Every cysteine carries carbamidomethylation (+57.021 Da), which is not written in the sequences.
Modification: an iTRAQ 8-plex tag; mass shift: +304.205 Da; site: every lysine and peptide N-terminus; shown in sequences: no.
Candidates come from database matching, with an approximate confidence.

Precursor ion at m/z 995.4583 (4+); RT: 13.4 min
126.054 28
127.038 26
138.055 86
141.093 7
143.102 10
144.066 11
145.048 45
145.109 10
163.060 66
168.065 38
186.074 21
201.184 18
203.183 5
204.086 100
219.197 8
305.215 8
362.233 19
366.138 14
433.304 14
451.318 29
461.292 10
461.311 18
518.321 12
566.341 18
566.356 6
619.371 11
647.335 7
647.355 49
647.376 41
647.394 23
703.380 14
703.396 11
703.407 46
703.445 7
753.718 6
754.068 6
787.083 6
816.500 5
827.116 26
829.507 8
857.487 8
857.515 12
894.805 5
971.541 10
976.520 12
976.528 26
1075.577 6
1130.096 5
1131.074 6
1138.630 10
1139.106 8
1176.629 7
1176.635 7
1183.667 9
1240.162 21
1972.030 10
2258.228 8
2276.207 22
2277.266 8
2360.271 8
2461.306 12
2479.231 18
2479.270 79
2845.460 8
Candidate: GVGEPLN[Glycan:HexNAc2Hex8]ETVCIHDK [strong]
Calculated mass: 3977.7905 Da
Precursor mass error: +3.4 ppm
Intensity explained: 58%
Observed mass: 3977.804 Da
Order taken from the database: P5-L6
Marked peaks: 204.086 [HexNAc], 138.055 [HexNAc fragment], 2479.270 [Y1], 703.407 [y3], 647.376 [b4], 168.065 [HexNAc-2H2O], 451.318 [y1], 827.116 [Y1(3+)], 2276.207 [Y0], 1240.162 [Y1(2+)], 186.074 [HexNAc-H2O], 362.233 [b1], 566.341 [y2], 461.311 [b2], 366.138 [HexHexNAc], 433.304 [a2], 518.321 [b3], 976.520 [y5], 857.515 [b6], 144.066 [HexNAc fragment], 619.371 [a4], 1138.630 [Y0(2+)], 971.541 [b7], 305.215 [tag ion], 829.507 [a6], 1176.635 [y7], 1075.577 [y6], 894.805 [Y2(3+)], 816.500 [y4]

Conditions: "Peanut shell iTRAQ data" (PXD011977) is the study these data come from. Material from Arachis hypogaea was analysed. Protein cleavage by trypsin. The instrument was TripleTOF 5600.